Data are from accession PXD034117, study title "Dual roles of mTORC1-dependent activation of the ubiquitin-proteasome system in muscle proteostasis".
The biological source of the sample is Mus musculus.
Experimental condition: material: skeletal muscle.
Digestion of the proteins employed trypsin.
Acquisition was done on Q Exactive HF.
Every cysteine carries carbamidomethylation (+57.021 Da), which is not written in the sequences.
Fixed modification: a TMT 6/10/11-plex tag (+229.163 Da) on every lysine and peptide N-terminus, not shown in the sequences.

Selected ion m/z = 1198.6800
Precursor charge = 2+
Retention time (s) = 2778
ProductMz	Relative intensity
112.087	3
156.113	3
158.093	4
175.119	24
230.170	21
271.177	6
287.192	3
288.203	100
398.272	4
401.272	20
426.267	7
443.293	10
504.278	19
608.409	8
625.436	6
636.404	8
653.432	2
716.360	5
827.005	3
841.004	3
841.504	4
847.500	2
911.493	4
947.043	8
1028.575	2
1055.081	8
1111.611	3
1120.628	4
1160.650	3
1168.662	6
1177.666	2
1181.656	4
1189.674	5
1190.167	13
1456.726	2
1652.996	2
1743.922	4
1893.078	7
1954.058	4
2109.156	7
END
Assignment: GRPIPNVSWSKPDTDLR 0.99
Calculated mass: 2395.3378 Da
Error: +3.2 ppm
Share of listed intensity explained: 81%
Cleavages seen: 8 of 16
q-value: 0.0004
Organism: Mus musculus
Residues the ladder does not order: P3-I4, P5-W9, S10-K11, P12-D13, T14-D15
Peak labels:
- y(1), 175.12
- y(2), 288.20
- y(4), 504.28
- y(6), 716.36
- y(8), 1160.65
- y(13), 1743.92
- y(15), 1954.06
- b(1), 287.19
- b(2), 443.29
- b(4), 653.43
- b(11)++, 841.00
- b(13), 1893.08
- b(13)++, 947.04
- b(15), 2109.16
- b(15)++, 1055.08
- y(1)-NH3, 158.09
- y(2)-NH3, 271.18
- b(2)-NH3, 426.27
- b(4)-NH3, 636.40
- b(6)-NH3, 847.50
- a(4), 625.44
- precursor-H2O++, 1189.67
- precursor-NH3++, 1190.17
- immonium R-NH3, 112.09
- tag ion, 230.17
- b(11)++ 13C, 841.50